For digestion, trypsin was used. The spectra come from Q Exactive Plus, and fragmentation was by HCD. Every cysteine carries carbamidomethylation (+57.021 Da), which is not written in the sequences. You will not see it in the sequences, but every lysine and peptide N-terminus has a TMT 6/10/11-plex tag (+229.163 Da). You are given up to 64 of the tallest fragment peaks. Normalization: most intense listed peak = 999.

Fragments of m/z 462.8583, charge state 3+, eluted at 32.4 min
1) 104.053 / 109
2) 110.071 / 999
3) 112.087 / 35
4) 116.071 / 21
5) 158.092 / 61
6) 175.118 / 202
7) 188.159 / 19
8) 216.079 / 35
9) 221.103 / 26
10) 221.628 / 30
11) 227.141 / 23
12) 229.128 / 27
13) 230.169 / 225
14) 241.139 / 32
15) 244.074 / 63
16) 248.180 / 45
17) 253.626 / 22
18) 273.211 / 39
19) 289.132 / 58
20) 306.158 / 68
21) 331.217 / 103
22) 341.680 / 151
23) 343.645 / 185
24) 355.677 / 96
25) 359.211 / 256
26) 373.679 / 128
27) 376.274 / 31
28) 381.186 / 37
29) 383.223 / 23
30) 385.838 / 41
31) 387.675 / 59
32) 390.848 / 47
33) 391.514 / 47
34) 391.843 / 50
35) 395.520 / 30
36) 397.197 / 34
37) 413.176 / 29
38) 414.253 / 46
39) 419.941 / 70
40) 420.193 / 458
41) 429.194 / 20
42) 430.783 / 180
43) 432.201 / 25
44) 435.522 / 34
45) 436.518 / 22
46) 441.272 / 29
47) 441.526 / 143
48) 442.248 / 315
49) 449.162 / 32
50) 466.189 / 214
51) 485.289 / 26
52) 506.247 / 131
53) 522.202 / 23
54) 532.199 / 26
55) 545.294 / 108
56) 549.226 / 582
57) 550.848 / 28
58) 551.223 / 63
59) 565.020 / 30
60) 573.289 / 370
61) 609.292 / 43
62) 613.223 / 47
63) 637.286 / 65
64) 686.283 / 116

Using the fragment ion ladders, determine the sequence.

Since the precursor at m/z 462.8583 has charge 3+, its neutral mass is 1385.553 Da.

y series | from C-terminus | start H2O + H+ (19.018):
y1 175.118: +156.100 = R
y2 306.158: +131.040 = M
y3 466.189: +160.031 = C(+57.02)
y4 613.223: +147.034 = M(+15.99)
Final y -> MH+: 773.34 = a stretch that the mass alone does not identify

b-ion series, N-terminus onward, starting at 1.007 (a proton):
b1 359.211: +358.204 = E with the terminal +229.16
b2 506.247: +147.036 = M(+15.99)
b3 637.286: +131.039 = M

b 637.286 plus y 613.223 differs from the neutral mass plus two protons by 137.06 = H

Peptide match EM[+15.9949]MHM[+15.9949]CMR; calc. mass 1385.559 Da.

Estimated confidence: high, 99%
Labelled peaks:
- imm M, 104.05
- imm H, 110.07
- imm R-NH3, 112.09
- y1-NH3, 158.09
- y1, 175.12
- cleaved tag, 230.17
- y2-NH3, 289.13
- y2, 306.16
- a1, 331.22
- b1, 359.21
- b4(2+), 387.68
- p-CH4SO(3+), 441.53
- b2-CH4SO, 442.25
- y3-NH3, 449.16
- y3, 466.19
- b2, 506.25
- b6-H2O(2+), 532.20
- y4-CH4SO, 549.23
- b3-CH4SO, 573.29
- a3, 609.29
- y4, 613.22
- b3, 637.29
- y5-CH4SO, 686.28